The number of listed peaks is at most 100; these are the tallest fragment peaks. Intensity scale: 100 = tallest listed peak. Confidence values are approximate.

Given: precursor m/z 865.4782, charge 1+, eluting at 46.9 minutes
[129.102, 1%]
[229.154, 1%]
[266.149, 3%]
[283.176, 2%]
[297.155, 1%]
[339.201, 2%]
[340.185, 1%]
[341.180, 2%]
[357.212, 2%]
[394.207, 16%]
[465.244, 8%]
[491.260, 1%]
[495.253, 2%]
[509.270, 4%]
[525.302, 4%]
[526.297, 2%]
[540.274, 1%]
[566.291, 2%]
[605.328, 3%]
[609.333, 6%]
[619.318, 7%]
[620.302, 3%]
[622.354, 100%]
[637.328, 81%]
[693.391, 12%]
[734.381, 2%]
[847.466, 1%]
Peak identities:
229.154: y2
357.212: y3
525.302: y5
622.354: y6
693.391: y7
341.180: b4
509.270: b6
637.328: b7
734.381: b8
339.201: y3-H2O
605.328: y6-NH3
491.260: b6-H2O
619.318: b7-H2O
620.302: b7-NH3
609.333: a7
847.466: precursor-H2O
266.149: APP internal
297.155: PAQ internal
394.207: PPAQ internal
What it could be:
1. TAAPPAQPL (0.99)
PTMs: none; Calculated monoisotopic mass: 864.4705 Da; Error: +0.5 ppm; Intensity explained: 93%; Backbone bonds with an ion: 6 of 8; Protein: Bromodomain-containing protein 2 (BRD2, P25440); Neutral mass: 864.471 Da; Order not shown by the fragments: T1-A2, P5-A6

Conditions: There was no protease digestion in this experiment. MS instrument: Orbitrap Fusion Lumos.